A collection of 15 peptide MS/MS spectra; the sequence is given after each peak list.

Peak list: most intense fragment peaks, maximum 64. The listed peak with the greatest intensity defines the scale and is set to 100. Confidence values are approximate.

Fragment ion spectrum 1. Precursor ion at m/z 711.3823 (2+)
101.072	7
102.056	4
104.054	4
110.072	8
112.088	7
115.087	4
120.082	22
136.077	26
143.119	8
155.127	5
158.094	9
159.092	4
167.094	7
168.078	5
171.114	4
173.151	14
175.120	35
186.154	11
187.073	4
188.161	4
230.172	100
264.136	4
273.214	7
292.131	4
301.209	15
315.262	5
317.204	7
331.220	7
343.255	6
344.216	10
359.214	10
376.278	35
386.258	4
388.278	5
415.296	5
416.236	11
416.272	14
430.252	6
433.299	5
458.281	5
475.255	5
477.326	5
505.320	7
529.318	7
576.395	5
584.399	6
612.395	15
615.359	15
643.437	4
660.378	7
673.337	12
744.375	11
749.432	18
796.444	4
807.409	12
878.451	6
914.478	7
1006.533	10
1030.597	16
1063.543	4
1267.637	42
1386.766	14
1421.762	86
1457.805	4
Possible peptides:
1. [+229.1629]-ADAADAIGYAVR - 0.99
Modifications: a TMT 6/10/11-plex tag on the N-terminus
Theoretical neutral mass: 1420.7513 Da
Observed mass: 1420.750 Da
Residues the ladder does not order: A3-D5, I7-G8, Y9-V11
Peak identities: y1 175.120, y7 749.432, y10 1006.533, b1 301.209, b2 416.236, b5 673.337, b6 744.375, b8 914.478, y1-NH3 158.094, a1 273.214, p 1421.762, internal GYA 292.131, imm R-NH3 112.088, imm Y 136.077, whole tag 230.172

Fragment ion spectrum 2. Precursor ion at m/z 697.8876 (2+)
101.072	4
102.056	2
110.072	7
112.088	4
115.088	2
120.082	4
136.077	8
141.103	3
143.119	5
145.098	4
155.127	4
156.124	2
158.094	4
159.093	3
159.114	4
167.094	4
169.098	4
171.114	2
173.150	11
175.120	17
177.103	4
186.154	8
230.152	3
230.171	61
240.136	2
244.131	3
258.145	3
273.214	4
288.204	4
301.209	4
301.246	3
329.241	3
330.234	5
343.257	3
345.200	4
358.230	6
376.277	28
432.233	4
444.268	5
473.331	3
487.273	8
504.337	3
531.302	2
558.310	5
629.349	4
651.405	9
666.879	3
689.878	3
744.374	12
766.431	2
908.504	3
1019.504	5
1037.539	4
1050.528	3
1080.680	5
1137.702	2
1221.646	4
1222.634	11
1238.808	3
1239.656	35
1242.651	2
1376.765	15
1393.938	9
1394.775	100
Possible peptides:
1. [+229.1629]-QEAADFQK[+229.1629] - 0.99
Modifications: a TMT 6/10/11-plex tag on the N-terminus and a TMT 6/10/11-plex tag on K8
Theoretical neutral mass: 1393.7607 Da
Observed mass: 1393.761 Da
Residues the ladder does not order: none
Peak identities: y1 376.277, y2 504.337, y3 651.405, y4 766.431, y6 908.504, b1 358.230, b2 487.273, b3 558.310, b4 629.349, b5 744.374, b7 1019.504, a1 330.234, p 1394.775, imm Q 101.072, imm E 102.056, imm F 120.082, whole tag 230.171

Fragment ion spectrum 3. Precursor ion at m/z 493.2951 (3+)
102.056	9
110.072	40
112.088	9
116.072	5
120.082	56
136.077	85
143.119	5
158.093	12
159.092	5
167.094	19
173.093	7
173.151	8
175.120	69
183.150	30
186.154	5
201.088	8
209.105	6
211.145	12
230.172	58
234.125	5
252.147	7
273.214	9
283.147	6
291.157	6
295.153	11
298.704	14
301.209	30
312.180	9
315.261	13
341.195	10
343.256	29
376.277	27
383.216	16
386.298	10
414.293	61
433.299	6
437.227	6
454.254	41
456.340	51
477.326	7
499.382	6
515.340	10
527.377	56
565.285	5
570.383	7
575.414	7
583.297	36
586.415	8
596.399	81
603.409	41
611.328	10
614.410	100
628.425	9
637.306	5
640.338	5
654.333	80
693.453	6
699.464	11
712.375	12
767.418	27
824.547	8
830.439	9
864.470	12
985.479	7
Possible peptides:
1. [+229.1629]-ALLSPLAEAAHR - 0.99
Modifications: a TMT 6/10/11-plex tag on the N-terminus
Theoretical neutral mass: 1476.8616 Da
Observed mass: 1476.863 Da
Residues the ladder does not order: none
Peak identities: y1 175.120, y2 312.180, y3 383.216, y4 454.254, y5 583.297, y6 654.333, y7 767.418, y8 864.470, b1 301.209, b2 414.293, b3 527.377, b4 614.410, b6 824.547, y1-NH3 158.093, y2-NH3 295.153, y4-NH3 437.227, y5-H2O 565.285, y5-H2O^2 283.147, y6-NH3 637.306, b4-H2O 596.399, b5-H2O 693.453, a1 273.214, a2 386.298, a3 499.382, a4 586.415, internal AE-CO 173.093, internal PL-CO 183.150, internal AE 201.088, internal AH 209.105, internal PL 211.145, imm E 102.056, imm H 110.072, imm R-NH3 112.088, whole tag 230.172

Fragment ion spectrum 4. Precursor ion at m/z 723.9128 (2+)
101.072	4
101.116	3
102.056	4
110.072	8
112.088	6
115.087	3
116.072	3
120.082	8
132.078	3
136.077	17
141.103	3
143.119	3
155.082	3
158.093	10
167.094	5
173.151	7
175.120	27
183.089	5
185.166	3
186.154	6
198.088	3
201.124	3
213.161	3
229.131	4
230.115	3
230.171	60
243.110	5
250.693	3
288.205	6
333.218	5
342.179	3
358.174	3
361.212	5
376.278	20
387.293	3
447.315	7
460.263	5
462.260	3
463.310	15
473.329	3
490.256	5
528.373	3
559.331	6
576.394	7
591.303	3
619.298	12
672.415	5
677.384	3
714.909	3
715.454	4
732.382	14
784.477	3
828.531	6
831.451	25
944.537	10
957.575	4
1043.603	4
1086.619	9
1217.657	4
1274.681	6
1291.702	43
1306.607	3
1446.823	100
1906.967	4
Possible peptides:
1. [+229.1629]-MEEIVIVSAAR - 0.99
Modifications: a TMT 6/10/11-plex tag on the N-terminus
Theoretical neutral mass: 1445.8115 Da
Observed mass: 1445.811 Da
Residues the ladder does not order: S8-A10
Peak identities: y1 175.120, y7 715.454, y8 828.531, y9 957.575, y10 1086.619, b1 361.212, b2 490.256, b3 619.298, b4 732.382, b5 831.451, b6 944.537, b7 1043.603, y1-NH3 158.093, y2-NH3 229.131, a1 333.218, a2 462.260, a3 591.303, p-H2O^2 714.909, p 1446.823, internal SAA 230.115, imm E 102.056, imm R-NH3 112.088, whole tag 230.171

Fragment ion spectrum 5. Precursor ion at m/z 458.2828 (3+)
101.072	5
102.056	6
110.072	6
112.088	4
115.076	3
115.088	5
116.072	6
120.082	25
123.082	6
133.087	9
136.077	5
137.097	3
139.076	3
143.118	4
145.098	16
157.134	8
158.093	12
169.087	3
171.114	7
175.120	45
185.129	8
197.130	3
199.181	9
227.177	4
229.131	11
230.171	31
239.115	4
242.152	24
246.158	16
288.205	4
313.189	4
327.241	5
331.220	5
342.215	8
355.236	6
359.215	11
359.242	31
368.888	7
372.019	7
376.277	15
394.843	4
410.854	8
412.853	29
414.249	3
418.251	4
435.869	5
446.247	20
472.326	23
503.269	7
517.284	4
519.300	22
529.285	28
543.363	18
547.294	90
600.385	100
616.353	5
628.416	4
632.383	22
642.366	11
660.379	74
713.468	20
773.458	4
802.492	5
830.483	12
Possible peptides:
1. [+229.1629]-ESTLLGALLAR - 0.99
Modifications: a TMT 6/10/11-plex tag on the N-terminus
Theoretical neutral mass: 1371.8289 Da
Observed mass: 1371.827 Da
Residues the ladder does not order: none
Peak identities: y1 175.120, y2 246.158, y3 359.242, y4 472.326, y5 543.363, y6 600.385, y7 713.468, b1 359.215, b2 446.247, b3 547.294, b4 660.379, b5 773.458, b6 830.483, y1-NH3 158.093, y2-NH3 229.131, y3-NH3 342.215, b3-H2O 529.285, b4-H2O 642.366, a1 331.220, a2 418.251, a3 519.300, a4 632.383, a6 802.492, internal LG-CO 143.118, internal AL-CO 157.134, internal LG 171.114, internal AL 185.129, internal LL-CO 199.181, internal LL 227.177, internal LGA 242.152, internal LLGA 355.236, imm E 102.056, imm R-NH3 112.088, whole tag 230.171

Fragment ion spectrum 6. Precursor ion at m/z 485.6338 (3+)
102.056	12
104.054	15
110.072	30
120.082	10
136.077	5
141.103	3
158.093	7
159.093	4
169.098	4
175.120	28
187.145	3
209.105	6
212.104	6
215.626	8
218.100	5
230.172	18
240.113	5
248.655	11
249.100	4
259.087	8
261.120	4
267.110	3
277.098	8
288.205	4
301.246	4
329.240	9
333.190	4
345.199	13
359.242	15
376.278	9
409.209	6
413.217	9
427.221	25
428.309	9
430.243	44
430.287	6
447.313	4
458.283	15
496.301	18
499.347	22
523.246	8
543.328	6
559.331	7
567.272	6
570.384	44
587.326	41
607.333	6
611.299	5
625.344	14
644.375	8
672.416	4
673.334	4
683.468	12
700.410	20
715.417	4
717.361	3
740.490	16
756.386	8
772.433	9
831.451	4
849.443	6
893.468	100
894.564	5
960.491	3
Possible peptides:
1. [+229.1629]-VVAALGATIPASR - 0.99
Modifications: a TMT 6/10/11-plex tag on the N-terminus
Theoretical neutral mass: 1453.8820 Da
Observed mass: 1453.880 Da
Residues the ladder does not order: A11-S12
Peak identities: y1 175.120, y3 333.190, y4 430.243, y4^2 215.626, y5 543.328, y6 644.375, y7 715.417, y8 772.433, b1 329.240, b2 428.309, b3 499.347, b4 570.384, b5 683.468, b6 740.490, y1-NH3 158.093, y4-NH3 413.217, b8-H2O 894.564, a1 301.246, whole tag 230.172

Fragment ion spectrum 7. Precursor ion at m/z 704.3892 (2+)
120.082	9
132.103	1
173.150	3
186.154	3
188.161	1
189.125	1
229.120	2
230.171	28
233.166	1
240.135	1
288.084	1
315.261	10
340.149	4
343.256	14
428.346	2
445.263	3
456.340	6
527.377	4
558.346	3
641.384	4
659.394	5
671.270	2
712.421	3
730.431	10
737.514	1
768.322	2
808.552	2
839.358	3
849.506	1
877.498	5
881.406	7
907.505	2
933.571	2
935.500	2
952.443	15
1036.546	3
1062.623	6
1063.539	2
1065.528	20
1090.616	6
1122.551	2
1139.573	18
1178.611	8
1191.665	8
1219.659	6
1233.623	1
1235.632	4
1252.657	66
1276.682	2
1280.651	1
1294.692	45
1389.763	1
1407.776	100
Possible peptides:
1. [+229.1629]-SQLTAFLDGNL - 0.90
Modifications: a TMT 6/10/11-plex tag on the N-terminus
Theoretical neutral mass: 1406.7608 Da
Observed mass: 1406.764 Da
Residues the ladder does not order: S1-Q2, L7-N10
Peak identities: y1 132.103, b2 445.263, b3 558.346, b4 659.394, b5 730.431, b6 877.498, b10 1276.682, y2-NH3 229.120, b4-H2O 641.384, b5-H2O 712.421, a6 849.506, p 1407.776, imm F 120.082, whole tag 230.171

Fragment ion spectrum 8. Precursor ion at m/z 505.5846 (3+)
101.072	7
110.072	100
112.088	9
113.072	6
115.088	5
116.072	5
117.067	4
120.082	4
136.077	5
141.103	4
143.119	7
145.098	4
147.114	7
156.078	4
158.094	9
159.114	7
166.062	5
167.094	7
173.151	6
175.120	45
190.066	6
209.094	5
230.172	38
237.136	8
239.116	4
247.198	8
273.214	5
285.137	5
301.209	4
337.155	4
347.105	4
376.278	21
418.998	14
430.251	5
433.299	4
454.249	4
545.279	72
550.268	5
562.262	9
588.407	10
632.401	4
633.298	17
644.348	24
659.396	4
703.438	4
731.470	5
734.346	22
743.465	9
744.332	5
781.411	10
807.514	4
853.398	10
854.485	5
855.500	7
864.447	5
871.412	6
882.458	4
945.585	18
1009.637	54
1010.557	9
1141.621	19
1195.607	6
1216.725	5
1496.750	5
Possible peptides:
1. [+229.1629]-AEDVHTAANSDR - 0.99
Modifications: a TMT 6/10/11-plex tag on the N-terminus
Theoretical neutral mass: 1513.7324 Da
Observed mass: 1513.732 Da
Residues the ladder does not order: A8-D11
Peak identities: y1 175.120, y5 562.262, y6 633.298, y7 734.346, y8 871.412, b1 301.209, b2 430.251, b3 545.279, b4 644.348, b5 781.411, b6 882.458, y1-NH3 158.094, y8-H2O 853.398, b6-H2O 864.447, a1 273.214, internal VH 237.136, internal HT 239.116, imm H 110.072, imm R-NH3 112.088, whole tag 230.172

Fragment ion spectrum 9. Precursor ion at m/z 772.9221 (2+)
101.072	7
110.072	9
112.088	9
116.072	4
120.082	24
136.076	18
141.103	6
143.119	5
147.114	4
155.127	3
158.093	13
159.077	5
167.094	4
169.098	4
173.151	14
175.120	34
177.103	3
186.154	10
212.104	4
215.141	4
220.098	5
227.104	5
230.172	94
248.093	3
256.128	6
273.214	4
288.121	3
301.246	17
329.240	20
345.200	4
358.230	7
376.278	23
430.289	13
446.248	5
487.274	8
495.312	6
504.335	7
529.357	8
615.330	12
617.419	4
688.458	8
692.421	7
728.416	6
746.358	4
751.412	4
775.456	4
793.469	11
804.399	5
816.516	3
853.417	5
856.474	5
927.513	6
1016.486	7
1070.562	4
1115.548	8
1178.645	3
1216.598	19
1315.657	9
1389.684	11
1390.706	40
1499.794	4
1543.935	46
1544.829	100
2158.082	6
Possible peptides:
1. [+229.1629]-VTVYTYNAASAR - 0.90
Modifications: a TMT 6/10/11-plex tag on the N-terminus
Theoretical neutral mass: 1543.8197 Da
Observed mass: 1543.830 Da
Residues the ladder does not order: Y6-N7, A8-A11
Peak identities: y1 175.120, y8 853.417, y9 1016.486, y10 1115.548, y11 1216.598, b1 329.240, b2 430.289, b3 529.357, b4 692.421, b5 793.469, b7 1070.562, y1-NH3 158.093, b5-H2O 775.456, a1 301.246, p 1544.829, imm R-NH3 112.088, imm Y 136.076, whole tag 230.172

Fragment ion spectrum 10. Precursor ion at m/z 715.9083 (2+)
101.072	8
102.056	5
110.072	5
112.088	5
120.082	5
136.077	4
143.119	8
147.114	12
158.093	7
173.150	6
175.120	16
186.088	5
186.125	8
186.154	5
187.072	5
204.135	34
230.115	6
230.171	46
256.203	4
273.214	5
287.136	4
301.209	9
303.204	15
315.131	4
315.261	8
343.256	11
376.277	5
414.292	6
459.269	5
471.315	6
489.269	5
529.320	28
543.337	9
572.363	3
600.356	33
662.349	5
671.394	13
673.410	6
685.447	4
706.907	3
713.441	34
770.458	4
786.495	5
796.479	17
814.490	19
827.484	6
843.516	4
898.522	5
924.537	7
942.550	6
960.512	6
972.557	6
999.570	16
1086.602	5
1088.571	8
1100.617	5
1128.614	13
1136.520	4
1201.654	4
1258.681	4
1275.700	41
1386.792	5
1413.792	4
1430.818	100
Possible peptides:
1. [+229.1629]-LQTTLGENLGR - 0.90
Modifications: a TMT 6/10/11-plex tag on the N-terminus
Theoretical neutral mass: 1429.8092 Da
Observed mass: 1429.802 Da
Residues the ladder does not order: L9-G10
Peak identities: y1 175.120, y4 459.269, y9 960.512, y10 1088.571, b1 343.256, b2 471.315, b3 572.363, b4 673.410, b5 786.495, b6 843.516, b7 972.557, b8 1086.602, y1-NH3 158.093, a1 315.261, p-H2O^2 706.907, p 1430.818, imm Q 101.072, imm E 102.056, imm R-NH3 112.088, whole tag 230.171

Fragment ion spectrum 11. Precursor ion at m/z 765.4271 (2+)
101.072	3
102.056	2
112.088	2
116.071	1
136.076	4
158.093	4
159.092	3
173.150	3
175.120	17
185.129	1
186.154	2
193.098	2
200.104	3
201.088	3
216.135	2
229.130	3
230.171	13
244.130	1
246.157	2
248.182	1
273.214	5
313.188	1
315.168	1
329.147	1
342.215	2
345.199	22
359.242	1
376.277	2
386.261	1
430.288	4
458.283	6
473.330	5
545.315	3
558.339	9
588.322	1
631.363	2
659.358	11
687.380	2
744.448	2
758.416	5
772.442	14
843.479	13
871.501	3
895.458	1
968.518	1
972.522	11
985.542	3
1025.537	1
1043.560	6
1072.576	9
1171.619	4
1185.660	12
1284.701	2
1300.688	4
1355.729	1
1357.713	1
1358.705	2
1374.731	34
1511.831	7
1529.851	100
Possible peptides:
1. [+229.1629]-DISNLAEAQLAR - 0.99
Modifications: a TMT 6/10/11-plex tag on the N-terminus
Theoretical neutral mass: 1528.8412 Da
Observed mass: 1528.840 Da
Residues the ladder does not order: none
Peak identities: y1 175.120, y2 246.157, y3 359.242, y5 558.339, y6 687.380, y7 758.416, y8 871.501, y9 985.542, y10 1072.576, y11 1185.660, b1 345.199, b2 458.283, b3 545.315, b4 659.358, b5 772.442, b6 843.479, b7 972.522, b8 1043.560, b9 1171.619, b10 1284.701, b11 1355.729, y1-NH3 158.093, y2-NH3 229.130, y3-NH3 342.215, y9-NH3 968.518, a2 430.288, a4 631.363, a5 744.448, p 1529.851, internal LA 185.129, internal AQ 200.104, internal AE 201.088, internal AQL 313.188, internal ISN 315.168, internal EAQ 329.147, imm Q 101.072, imm E 102.056, imm R-NH3 112.088, whole tag 230.171

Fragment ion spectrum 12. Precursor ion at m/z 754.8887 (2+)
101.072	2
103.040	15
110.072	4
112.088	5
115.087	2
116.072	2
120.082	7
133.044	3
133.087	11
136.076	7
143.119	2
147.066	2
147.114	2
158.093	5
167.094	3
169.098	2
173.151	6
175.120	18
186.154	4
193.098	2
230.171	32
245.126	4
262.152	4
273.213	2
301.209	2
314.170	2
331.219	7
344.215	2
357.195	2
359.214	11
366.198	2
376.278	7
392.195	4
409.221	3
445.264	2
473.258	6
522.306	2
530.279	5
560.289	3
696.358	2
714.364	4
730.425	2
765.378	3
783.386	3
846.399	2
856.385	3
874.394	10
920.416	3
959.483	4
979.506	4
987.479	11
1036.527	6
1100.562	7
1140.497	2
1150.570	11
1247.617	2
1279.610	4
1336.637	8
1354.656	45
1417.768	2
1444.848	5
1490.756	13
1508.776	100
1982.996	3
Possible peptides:
1. [+229.1629]-ENGPSC[+57.0215]LIFSR - 0.99
Modifications: a TMT 6/10/11-plex tag on the N-terminus and carbamidomethylation on C6
Theoretical neutral mass: 1507.7656 Da
Observed mass: 1507.763 Da
Residues the ladder does not order: P4-S5
Peak identities: y1 175.120, y2 262.152, y3 409.221, y4 522.306, y8 979.506, y9 1036.527, y10 1150.570, b1 359.214, b2 473.258, b3 530.279, b5 714.364, b6 874.394, b7 987.479, b8 1100.562, y1-NH3 158.093, y2-NH3 245.126, y3-NH3 392.195, b5-H2O 696.358, b6-H2O 856.385, a1 331.219, a2 445.264, a6 846.399, a7 959.483, p 1508.776, imm R-NH3 112.088, imm F 120.082, imm C(cam) 133.044, whole tag 230.171

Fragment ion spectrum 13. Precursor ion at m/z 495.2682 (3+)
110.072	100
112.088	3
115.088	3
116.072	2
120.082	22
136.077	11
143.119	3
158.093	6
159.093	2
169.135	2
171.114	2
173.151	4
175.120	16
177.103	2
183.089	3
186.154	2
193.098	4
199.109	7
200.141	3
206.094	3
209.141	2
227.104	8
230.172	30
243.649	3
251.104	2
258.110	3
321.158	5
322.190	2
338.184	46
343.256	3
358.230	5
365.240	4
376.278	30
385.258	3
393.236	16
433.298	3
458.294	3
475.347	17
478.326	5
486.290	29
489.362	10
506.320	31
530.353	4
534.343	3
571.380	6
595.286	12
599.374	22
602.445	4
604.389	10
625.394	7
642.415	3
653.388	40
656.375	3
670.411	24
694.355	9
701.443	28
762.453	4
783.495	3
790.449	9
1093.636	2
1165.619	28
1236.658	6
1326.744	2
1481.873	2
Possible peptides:
1. [+229.1629]-YLFHVAADYR - 0.99
Modifications: a TMT 6/10/11-plex tag on the N-terminus
Theoretical neutral mass: 1482.7822 Da
Observed mass: 1482.783 Da
Residues the ladder does not order: A6-D8
Peak identities: y1 175.120, y2 338.184, y5 595.286, y6 694.355, b1 393.236, b2 506.320, b3 653.388, b4 790.449, y1-NH3 158.093, y2-NH3 321.158, a1 365.240, a2 478.326, a3 625.394, a4 762.453, internal VA-CO 143.119, internal VA 171.114, internal AAD 258.110, imm H 110.072, imm R-NH3 112.088, imm F 120.082, imm Y 136.077, whole tag 230.172

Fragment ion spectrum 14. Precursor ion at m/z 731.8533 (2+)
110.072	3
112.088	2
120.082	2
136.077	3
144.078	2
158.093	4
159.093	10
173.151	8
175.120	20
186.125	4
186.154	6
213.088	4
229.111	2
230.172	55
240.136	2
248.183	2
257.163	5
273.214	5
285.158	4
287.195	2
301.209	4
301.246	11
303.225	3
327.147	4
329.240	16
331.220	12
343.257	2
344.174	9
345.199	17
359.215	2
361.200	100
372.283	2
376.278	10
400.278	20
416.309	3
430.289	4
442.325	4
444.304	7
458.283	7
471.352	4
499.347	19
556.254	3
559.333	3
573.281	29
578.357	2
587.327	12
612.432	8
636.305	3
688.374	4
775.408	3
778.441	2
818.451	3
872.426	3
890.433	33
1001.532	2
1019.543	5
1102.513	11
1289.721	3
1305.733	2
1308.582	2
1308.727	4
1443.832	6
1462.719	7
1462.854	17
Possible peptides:
1. [+229.1629]-DLETSDPDWR - 0.99
Modifications: a TMT 6/10/11-plex tag on the N-terminus
Theoretical neutral mass: 1461.6939 Da
Observed mass: 1461.692 Da
Residues the ladder does not order: P7-D8
Peak identities: y1 175.120, y2 361.200, y4 573.281, b1 345.199, b2 458.283, b3 587.327, b4 688.374, b5 775.408, b6 890.433, b8 1102.513, y1-NH3 158.093, y2-NH3 344.174, y4-NH3 556.254, b6-H2O 872.426, a2 430.289, a3 559.333, internal DP 213.088, imm R-NH3 112.088, imm W 159.093, whole tag 230.172

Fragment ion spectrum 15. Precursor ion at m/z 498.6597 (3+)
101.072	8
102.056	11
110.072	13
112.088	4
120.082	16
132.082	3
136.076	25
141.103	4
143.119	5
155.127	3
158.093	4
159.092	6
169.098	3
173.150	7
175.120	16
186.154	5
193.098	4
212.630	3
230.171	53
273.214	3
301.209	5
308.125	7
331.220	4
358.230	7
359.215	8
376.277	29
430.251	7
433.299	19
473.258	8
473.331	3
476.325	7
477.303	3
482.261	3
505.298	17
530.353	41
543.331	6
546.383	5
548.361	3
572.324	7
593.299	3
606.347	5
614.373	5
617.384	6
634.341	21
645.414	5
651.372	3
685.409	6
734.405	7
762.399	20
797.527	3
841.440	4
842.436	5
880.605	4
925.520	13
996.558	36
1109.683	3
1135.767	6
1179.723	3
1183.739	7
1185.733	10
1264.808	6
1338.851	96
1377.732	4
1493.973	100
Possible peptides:
1. [+229.1629]-EAIAFK[+229.1629]K[+229.1629] - 0.90
Modifications: a TMT 6/10/11-plex tag on the N-terminus, a TMT 6/10/11-plex tag on K6 and a TMT 6/10/11-plex tag on K7
Theoretical neutral mass: 1492.9586 Da
Observed mass: 1492.957 Da
Residues the ladder does not order: F5-K6
Peak identities: y1 376.277, y3 880.605, y4^2 476.325, y6 1135.767, b1 359.215, b2 430.251, b3 543.331, b4 614.373, a1 331.220, p 1493.973, imm E 102.056, imm F 120.082, whole tag 230.171

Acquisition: Sample source (organism): Cupriavidus necator H16. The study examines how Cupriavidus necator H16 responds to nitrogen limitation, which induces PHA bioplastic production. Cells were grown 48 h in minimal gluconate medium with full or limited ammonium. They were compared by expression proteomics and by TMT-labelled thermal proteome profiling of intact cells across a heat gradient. Cells lysed in urea or heated over a 30–100 °C gradient then lysed; tryptic digestion, TMT-10plex labelling for thermal profiling; nano-LC C18, 300 min gradient; Q Exactive positive mode, top-12 DDA HCD; MaxQuant search. Proteins were cut into peptides with trypsin. MS used: Q Exactive. Fragment peaks have been charge-reduced to 1+ wherever their charge could be determined.